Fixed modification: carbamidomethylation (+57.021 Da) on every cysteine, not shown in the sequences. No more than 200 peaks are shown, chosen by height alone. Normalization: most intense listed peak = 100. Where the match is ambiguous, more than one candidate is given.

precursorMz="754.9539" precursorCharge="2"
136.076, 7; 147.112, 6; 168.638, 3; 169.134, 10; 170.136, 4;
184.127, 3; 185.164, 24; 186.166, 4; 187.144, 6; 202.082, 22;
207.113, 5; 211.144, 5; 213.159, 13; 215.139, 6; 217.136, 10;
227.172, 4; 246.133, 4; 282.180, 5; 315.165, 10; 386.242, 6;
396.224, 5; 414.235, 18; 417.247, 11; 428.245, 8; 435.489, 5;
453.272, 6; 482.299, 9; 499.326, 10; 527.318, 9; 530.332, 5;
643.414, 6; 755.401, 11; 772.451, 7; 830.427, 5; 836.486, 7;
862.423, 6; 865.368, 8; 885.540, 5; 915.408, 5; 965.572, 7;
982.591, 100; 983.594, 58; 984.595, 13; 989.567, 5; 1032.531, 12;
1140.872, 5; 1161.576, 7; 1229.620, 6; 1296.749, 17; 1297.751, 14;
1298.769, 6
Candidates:
1) LVSNIPIELLGNVK (confidence 99%)
Modified residues: none
Formula: C69H121N17O20
Theoretical neutral mass: 1507.8974 Da
Explained intensity: 70%
Bonds covered: 9 of 13
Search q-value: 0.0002
Species: Homo sapiens
Neutral mass: 1507.893 Da
Termini: one end was not made by the enzyme
Stretches of unproven order: L1-V2, S3-N4, G11-V13
Ions assigned:
- 982.59: y9
- 983.59: y9 isotope
- 185.16: a2
- 202.08: SN internal
- 414.24: b4
- 1296.75: y12
- 1297.75: y12 isotope
- 213.16: b2
- 984.60: y9 2nd isotope
- 417.25: y4
- 315.17: SNI internal
- 499.33: a5
- 527.32: b5
- 772.45: y7
- 965.57: y9-NH3
- 386.24: a4
- 453.27: IPIE internal
- 643.41: y6
- 147.11: y1
- 282.18: b3-H2O
- 530.33: y5
- 885.54: y8
- 396.22: b4-H2O
- 211.14: IP internal
- 186.17: a2 isotope

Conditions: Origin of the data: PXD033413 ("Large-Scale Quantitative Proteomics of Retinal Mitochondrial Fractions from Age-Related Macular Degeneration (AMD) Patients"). The origin of the sample is Homo sapiens. Recorded for this sample: material: retinal pigment epithelium, organelle-enriched fraction; clinical group: no AMD (Minnesota Grading System stage 1). The proteins underwent trypsin digestion. Run on Orbitrap Fusion Lumos.